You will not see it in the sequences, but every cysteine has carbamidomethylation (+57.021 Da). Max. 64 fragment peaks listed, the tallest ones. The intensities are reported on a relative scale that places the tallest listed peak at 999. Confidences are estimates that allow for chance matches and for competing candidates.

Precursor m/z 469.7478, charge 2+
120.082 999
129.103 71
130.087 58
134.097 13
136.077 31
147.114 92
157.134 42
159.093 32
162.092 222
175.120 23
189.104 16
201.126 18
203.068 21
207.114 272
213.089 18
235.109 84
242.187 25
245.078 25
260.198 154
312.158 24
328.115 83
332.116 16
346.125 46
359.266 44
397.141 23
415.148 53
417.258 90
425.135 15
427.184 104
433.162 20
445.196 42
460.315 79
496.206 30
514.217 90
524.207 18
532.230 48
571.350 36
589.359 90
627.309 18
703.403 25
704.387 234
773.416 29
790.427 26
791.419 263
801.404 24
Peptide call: FSDQ(deam)TVIK
Est. probability: 0.99
Other possibilities: n/a
Theoretical neutral mass: 937.4757 Da
Precursor mass error: +5.7 ppm
Explained intensity: 73%
Bonds covered: 7 of 7
Source protein: GTPase IMAP family member 8 (GIMAP8, Q8ND71)
Neutral mass: 937.481 Da
Residues whose order the peaks leave open: none
Marked peaks:
* 120.082 = immonium F
* 207.114 = a2
* 791.419 = y7
* 704.387 = y6
* 260.198 = y2
* 147.114 = y1
* 589.359 = y5
* 235.109 = b2
* 328.115 = DQ(deam)T-H2O internal
* 460.315 = y4
* 129.103 = y1-H2O
* 130.087 = y1-NH3
* 346.125 = DQ(deam)T internal
* 359.266 = y3
* 445.196 = DQ(deam)TV internal
* 571.350 = y5-H2O
* 242.187 = y2-H2O
* 245.078 = DQ(deam) internal
* 203.068 = SD internal
* 433.162 = SDQ(deam)T internal
* 201.126 = TV internal

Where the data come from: The specimen is from Homo sapiens. Protein digestion was performed with trypsin. Precursors were fragmented using HCD.